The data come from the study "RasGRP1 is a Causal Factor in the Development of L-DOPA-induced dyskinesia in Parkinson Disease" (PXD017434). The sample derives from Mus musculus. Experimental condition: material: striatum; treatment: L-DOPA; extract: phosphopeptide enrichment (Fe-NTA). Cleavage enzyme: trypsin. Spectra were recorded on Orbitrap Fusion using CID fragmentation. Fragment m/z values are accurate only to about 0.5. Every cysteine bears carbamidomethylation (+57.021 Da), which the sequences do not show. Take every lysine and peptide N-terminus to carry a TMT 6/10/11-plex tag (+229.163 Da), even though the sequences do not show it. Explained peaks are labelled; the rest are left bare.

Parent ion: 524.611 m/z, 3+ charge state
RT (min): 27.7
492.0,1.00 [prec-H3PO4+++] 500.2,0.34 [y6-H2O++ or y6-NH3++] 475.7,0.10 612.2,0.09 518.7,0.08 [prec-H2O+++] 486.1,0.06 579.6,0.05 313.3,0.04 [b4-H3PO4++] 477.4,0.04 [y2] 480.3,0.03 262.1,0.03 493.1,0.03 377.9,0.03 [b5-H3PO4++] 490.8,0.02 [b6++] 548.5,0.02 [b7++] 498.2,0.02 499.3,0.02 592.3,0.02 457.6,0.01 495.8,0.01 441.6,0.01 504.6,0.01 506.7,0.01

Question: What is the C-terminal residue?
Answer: That is lysine (K).

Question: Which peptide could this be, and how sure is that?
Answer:
1. RAVS(+79.97)EQDTK - secure, 99%

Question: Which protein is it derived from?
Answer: Tyrosine 3-monooxygenase (Th, P24529), residues 16 to 24; number of other genes with the same peptide: 1.

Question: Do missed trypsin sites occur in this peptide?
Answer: 1 left uncut: after R1.